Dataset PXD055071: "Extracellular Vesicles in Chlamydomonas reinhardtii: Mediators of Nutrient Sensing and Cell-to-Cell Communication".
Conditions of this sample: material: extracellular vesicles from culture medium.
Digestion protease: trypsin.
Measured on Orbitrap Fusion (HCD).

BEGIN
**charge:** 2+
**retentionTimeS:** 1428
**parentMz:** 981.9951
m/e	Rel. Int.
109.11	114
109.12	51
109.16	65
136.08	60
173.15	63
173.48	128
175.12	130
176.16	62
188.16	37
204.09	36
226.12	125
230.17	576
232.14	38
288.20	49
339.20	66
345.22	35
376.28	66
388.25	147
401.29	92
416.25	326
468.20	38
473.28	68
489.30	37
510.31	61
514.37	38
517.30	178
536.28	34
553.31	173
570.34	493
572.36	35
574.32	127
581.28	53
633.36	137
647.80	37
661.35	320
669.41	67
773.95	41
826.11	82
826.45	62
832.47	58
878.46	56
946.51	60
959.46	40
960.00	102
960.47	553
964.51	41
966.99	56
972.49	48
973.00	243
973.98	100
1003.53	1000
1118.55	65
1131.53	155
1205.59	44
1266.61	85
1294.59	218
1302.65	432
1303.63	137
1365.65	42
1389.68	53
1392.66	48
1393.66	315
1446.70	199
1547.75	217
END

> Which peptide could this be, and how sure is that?
[+229.1629]-WTGSPSDGNYVPQLGR (near certain)

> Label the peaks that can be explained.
{"y1": 175.12, "y2": 232.14, "y3": 345.22, "y4": 473.28, "y5": 570.34, "y6": 669.41, "y7": 832.47, "y8": 946.51, "y9": 1003.53, "y10": 1118.55, "y11": 1205.59, "y12": 1302.65, "y13": 1389.68, "y14": 1446.70, "y15": 1547.75, "b1": 416.25, "b2": 517.30, "b3": 574.32, "b4": 661.35, "b7": 960.47, "b9": 1131.53, "b10": 1294.59, "b11": 1393.66, "y5-NH3": 553.31, "a1": 388.25, "a2": 489.30, "a4": 633.36, "prec-H2O^2": 973.00, "PQ internal": 226.12, "PQL internal": 339.20, "imm. Y": 136.08, "intact tag": 230.17}